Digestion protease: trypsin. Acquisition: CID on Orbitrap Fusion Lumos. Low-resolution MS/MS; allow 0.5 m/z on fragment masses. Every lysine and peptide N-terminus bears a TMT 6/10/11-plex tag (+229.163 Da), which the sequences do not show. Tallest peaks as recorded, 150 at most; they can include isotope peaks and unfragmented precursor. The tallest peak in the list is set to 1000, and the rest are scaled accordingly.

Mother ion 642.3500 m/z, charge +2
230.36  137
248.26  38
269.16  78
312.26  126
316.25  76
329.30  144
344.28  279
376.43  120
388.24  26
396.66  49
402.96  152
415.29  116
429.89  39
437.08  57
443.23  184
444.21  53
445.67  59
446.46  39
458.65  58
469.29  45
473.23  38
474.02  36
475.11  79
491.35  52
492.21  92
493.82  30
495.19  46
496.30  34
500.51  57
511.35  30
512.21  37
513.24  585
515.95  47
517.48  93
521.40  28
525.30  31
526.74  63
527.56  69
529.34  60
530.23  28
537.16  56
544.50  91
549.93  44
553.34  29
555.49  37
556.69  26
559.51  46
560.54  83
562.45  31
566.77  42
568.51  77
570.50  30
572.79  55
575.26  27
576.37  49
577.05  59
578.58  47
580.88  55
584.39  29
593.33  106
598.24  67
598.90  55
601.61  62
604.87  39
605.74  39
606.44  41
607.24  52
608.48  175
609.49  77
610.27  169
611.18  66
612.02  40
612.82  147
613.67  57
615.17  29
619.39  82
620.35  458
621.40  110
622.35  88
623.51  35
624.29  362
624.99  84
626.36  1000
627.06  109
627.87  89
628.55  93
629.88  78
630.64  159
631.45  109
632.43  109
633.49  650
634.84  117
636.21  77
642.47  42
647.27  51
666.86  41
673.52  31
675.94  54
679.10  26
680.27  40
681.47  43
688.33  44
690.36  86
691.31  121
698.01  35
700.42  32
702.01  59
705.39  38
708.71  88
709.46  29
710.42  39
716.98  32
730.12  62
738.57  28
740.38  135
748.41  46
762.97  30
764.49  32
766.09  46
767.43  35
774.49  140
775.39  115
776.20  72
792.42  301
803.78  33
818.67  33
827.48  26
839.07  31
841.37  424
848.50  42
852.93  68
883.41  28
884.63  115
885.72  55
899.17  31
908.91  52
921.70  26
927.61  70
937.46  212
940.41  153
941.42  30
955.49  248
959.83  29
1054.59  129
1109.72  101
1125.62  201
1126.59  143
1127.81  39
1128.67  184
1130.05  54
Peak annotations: y3 +PGR (329.30) | y4 +Y (492.21) | y5 +T (593.33) | y6 +F (740.38) | y7 +T (841.37) | y8 +V (940.41) | b1 +N (344.28) | b2 +V (443.23) | b4 +TF (691.31) | b5 +T (792.42) | b6 +Y (955.49) | y5-H2O (575.26) | b5-H2O (774.49) | b6-H2O (937.46) | a1 (316.25) | a2 (415.29) | parent-H2O++ (633.49) | b2 iso1 (444.21) | y8 iso1 (941.42)
First choice: NVTFTYPGR [99%]
Modified residues: only the fixed ones
Formula: C56[13C]4H91N14[15N]O16
Calculated monoisotopic mass: 1282.6873 Da
Bonds covered: 6 of 8
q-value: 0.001